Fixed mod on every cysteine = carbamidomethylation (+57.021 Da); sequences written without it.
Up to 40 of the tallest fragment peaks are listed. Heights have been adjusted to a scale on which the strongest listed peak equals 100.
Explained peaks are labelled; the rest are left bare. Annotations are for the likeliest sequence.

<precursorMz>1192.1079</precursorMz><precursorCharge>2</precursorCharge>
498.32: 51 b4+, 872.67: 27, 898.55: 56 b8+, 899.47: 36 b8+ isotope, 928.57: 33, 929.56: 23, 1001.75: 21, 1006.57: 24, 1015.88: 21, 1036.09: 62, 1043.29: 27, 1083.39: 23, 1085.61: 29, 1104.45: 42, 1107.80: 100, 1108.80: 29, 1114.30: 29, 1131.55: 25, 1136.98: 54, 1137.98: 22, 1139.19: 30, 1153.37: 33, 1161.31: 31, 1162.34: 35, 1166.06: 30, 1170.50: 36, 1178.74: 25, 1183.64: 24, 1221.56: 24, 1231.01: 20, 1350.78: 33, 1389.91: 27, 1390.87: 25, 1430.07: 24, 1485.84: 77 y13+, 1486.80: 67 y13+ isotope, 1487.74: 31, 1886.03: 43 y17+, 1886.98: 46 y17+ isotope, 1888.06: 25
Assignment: LRLDLASEPTGPYLTSHVEER 0.60
Measured neutral mass: 2382.201 Da

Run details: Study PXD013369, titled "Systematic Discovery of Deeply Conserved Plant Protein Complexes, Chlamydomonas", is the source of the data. This one is from Chlamydomonas reinhardtii. Experimental condition: run type: fraction series; strain: UTEX 2337 (cell wall-less); material: whole cells; extract: nuclear extract (CelLytic PN kit); method: size exclusion fractionation (BioSep-SEC-s4000), Orbitrap Fusion; fraction: 34. Proteins were cut into peptides with trypsin. The fragment scans are low resolution (about ±0.5 m/z).